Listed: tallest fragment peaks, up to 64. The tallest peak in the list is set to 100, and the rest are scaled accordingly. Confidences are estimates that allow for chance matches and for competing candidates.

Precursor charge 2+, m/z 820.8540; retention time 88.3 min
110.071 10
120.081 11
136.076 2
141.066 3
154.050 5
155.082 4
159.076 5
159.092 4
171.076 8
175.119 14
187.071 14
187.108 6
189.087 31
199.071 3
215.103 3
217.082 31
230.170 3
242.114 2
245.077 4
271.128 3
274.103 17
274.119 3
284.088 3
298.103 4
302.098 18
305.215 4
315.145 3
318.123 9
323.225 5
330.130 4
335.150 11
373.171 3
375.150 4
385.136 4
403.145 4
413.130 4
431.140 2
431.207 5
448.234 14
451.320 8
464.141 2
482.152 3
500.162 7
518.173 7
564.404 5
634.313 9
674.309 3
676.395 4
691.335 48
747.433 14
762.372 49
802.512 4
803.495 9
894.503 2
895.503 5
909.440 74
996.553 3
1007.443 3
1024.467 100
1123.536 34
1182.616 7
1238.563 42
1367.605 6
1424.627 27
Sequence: SEGEDVDFAGWLC[+57.0215]R
P(correct): 0.99
Not ruled out: none
Calculated mass: 1639.6937 Da | Error: -0.1 ppm | Matched intensity: 83% | Bonds covered: 12 of 13 | Source protein: Dual specificity mitogen-activated protein kinase kinase 2 (Map2k2, P36506) | Residues: 372-385 | Species: Rattus norvegicus | Measured neutral mass: 1639.693 Da
Assignments:
1024.47,y8
909.44,y7
762.37,y6
691.34,y5
1238.56,y10
1123.54,y9
189.09,a2
217.08,b2
1424.63,y12
302.10,internal GED
274.10,b3
448.23,y3
187.07,internal EG
175.12,y1
120.08,Imm-F
335.15,y2
318.12,y2-NH3
634.31,y4
518.17,b5
500.16,b5-H2O
187.11,internal DV-CO
1367.61,y11
431.21,y3-NH3
159.08,internal EG-CO
403.15,b4
330.13,internal DVD
245.08,internal ED
375.15,a4
385.14,b4-H2O
159.09,Imm-W
199.07,b2-H2O
215.10,internal DV
674.31,y5-NH3
315.15,internal AGW
1007.44,y8-NH3
274.12,internal LC[+57.0215]
284.09,internal GED-H2O
431.14,internal EGED

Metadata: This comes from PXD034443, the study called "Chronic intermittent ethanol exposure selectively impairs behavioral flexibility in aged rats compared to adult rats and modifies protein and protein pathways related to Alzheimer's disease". Organism: Rattus norvegicus. Sample details: material: hippocampus; time: young adult (8 weeks old at start); tmt mix: ethanol gavage and water gavage rats; fraction: 9. The sample was digested using trypsin. Note that the instrument was Q Exactive HF.